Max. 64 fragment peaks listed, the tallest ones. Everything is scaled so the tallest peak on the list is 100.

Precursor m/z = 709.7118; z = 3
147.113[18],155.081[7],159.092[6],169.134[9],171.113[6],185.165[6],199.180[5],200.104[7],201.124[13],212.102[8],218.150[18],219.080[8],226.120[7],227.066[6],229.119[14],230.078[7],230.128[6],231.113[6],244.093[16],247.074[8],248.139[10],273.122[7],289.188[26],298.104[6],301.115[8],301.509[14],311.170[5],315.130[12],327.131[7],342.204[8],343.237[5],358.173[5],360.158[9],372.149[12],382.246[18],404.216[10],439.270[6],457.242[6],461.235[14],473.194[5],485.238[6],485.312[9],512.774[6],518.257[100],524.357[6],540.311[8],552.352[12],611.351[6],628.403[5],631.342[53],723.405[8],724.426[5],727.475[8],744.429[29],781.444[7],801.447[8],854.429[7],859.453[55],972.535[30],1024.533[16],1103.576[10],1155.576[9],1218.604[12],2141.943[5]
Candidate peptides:
#1 GIKGPVGTAQDMLDLLGGDAAK - confident
Mods: none; Monoisotopic mass: 2126.1042 Da; Backbone bonds with an ion: 14 of 21; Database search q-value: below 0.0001; Protein match: Adenylosuccinate lyase (purB, A0ABY6I271); Protein's organism: Streptomyces peucetius; Residues whose order the peaks leave open: G1-I2, K3-V6, G7-Q10
Fragment annotation: 518.257 is y6 | 859.453 is y9 | 631.342 is y7 | 972.535 is y10 | 744.429 is y8 | 289.188 is y3 | 382.246 is internal KGPV | 218.150 is y2 | 147.113 is y1 | 244.093 is internal QD | 1024.533 is b11 | 461.235 is y5 | 229.119 is internal LD | 201.124 is y2-NH3 | 1218.604 is y12 | 552.352 is b6 | 315.130 is internal AQD | 404.216 is y4 | 1103.576 is y11 | 1155.576 is b12 | 360.158 is internal DML | 342.204 is internal LDL | 219.080 is internal DM-CO | 247.074 is internal DM | 301.115 is internal GGDA | 200.104 is internal AQ | 230.078 is internal GGD | 155.081 is internal GP | 171.113 is b2 | 512.774 is b11²⁺ | 524.357 is a6 | 311.170 is internal GPVG | 358.173 is internal GTAQ

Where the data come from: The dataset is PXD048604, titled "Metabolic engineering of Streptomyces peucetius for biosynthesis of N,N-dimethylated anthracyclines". The origin of the sample is Streptomyces peucetius subsp. caesius. Protease: trypsin. Acquisition details: instrument Q Exactive HF, fragmentation HCD.